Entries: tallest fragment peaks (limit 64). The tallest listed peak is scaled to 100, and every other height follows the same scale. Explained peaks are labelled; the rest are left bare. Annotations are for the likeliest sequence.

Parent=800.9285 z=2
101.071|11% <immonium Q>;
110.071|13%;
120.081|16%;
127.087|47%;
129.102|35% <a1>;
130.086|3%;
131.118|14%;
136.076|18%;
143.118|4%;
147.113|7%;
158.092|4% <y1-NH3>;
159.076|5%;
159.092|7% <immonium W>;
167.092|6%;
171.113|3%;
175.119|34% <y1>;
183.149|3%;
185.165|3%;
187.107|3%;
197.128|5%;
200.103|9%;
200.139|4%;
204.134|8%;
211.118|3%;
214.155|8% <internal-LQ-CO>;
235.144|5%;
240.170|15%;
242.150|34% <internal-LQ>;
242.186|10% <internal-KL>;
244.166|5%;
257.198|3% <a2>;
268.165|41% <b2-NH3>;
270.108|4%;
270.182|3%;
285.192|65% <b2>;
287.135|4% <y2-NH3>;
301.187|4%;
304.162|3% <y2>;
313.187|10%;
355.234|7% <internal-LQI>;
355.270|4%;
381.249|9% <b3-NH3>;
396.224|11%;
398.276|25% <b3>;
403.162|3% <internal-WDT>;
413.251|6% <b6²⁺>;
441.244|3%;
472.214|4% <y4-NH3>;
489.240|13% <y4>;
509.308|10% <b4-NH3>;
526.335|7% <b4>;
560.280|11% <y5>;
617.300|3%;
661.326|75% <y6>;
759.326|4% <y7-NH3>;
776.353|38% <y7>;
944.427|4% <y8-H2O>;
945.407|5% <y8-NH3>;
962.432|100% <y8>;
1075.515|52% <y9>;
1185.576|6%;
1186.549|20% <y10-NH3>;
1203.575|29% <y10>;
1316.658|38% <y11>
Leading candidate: [+43.0058]-IKLQIWDTAGQER
ID confidence: 90%
PTMs: carbamylation on the N-terminus
Formula: C70H113N21O22
Theoretical neutral mass: 1599.8369 Da
Intensity explained: 74%
Backbone bonds with an ion: 10 of 12
Measured neutral mass: 1599.842 Da
Residues the ladder does not order: I1-K2, G10-Q11

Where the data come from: Biological source: Homo sapiens. The sample: clinical group: histologically normal; time: adult; material: CD4+ T cells; extract: SDS-PAGE gel protein fractionation; method: gel fractionation, LTQ Orbitrap Velos; fraction: 14. Enzymatic digestion was performed using trypsin. Ions fragmented via HCD.